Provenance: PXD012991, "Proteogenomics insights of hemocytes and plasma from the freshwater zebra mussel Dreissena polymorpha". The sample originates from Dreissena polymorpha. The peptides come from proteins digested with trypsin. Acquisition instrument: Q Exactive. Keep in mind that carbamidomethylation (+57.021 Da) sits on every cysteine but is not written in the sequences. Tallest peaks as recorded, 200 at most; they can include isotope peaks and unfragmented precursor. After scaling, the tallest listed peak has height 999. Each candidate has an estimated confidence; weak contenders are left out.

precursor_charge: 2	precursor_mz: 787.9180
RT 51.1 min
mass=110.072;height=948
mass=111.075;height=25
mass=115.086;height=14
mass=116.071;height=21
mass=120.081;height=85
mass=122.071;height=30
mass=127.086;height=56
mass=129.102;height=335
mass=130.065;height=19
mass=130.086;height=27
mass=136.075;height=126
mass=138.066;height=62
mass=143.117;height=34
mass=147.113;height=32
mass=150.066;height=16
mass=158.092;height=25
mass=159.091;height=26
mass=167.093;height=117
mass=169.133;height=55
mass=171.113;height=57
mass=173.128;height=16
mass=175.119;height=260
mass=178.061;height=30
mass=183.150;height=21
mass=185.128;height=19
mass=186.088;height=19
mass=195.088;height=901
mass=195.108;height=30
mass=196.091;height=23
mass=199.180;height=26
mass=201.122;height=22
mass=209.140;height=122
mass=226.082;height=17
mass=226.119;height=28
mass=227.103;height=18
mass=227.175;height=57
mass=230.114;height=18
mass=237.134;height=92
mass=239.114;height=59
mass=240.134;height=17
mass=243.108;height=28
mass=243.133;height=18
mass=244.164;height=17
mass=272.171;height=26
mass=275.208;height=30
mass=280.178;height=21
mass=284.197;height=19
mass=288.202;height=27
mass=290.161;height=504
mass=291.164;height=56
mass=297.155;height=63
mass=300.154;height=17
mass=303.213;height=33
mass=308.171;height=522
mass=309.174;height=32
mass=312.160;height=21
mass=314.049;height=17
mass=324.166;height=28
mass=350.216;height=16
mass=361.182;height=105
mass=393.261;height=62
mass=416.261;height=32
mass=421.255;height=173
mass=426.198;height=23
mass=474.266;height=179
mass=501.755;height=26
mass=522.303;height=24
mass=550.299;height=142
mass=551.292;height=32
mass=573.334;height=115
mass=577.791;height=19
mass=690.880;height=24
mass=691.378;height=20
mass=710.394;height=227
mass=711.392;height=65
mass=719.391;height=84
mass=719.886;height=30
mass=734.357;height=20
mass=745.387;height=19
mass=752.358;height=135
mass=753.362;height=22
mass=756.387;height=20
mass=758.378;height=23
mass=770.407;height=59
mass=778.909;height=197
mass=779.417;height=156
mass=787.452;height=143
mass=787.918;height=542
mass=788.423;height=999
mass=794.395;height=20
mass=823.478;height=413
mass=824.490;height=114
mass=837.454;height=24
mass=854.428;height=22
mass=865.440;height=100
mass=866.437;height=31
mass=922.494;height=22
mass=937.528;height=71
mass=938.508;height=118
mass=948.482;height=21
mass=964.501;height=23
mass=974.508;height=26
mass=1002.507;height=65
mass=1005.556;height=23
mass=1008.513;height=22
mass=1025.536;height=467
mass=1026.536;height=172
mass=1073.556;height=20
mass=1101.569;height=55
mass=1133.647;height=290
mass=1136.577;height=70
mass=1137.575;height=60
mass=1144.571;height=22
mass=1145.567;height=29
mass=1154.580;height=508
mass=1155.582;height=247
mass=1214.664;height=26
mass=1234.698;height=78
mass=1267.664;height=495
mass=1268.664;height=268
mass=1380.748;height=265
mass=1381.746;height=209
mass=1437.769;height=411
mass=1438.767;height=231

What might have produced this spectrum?
HGLLESDIHVLGER - confident, 99%

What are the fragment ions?
p^2+ isotope (788.423) | Imm-H (110.072) | b2 (195.088) | p^2+ (787.918) | b3 (308.171) | y10 (1154.580) | b3-18 (290.161) | y11 (1267.664) | y9 (1025.536) | y7 (823.478) | y13 (1437.769) | y11 isotope (1268.664) | y12 (1380.748) | y1 (175.119) | y10 isotope (1155.582) | y13 isotope (1438.767) | y6 (710.394) | y12 isotope (1381.746) | p-18^2+ (778.909) | y4 (474.266) | b4 (421.255) | y9 isotope (1026.536) | p-18^2+ isotope (779.417) | b5 (550.299) | b7 (752.358) | int. HV-28 (209.140) | y8 (938.508) | a2 (167.093) | y5 (573.334) | y3 (361.182) | b8 (865.440) | int. HV (237.134) | y13^2+ (719.391) | y10-18 (1136.577) | b9 (1002.507) | y6 isotope (711.392) | a4 (393.261) | y10-18 isotope (1137.575) | int. GL (171.113) | int. LL (227.175) | b3-18 isotope (291.164) | b10 (1101.569) | int. GL-28 (143.117) | b3 isotope (309.174) | b10^2+ (551.292) | b8 isotope (866.437) | y13^2+ isotope (719.886) | b9^2+ (501.755) | int. LL-28 (199.180) | a9 (974.508) | y1-17 (158.092) | Imm-H isotope (111.075) | a5 (522.303) | y12^2+ (690.880) | b2 isotope (196.091) | b7 isotope (753.362) | y9-17 (1008.513) | a3 (280.178) | y12^2+ isotope (691.378) | int. GLL (284.197) | y10^2+ (577.791) | int. LE (243.133) | int. LGE (300.154) | int. IHV (350.216)

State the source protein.
Uncharacterized protein (DPMN_099622, A0A9D4R8C5), residues 25 to 38.

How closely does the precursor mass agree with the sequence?
From the calculated m/z, 787.9179, an error of +0.1 ppm follows.

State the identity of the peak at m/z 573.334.
m/z 573.334 is labelled y5, which refers to the last 5 residues (VLGER), charge 1+.

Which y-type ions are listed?
y1, y3, y4, y5, y6, y7, y8, y9, y10, y11, y12 and y13.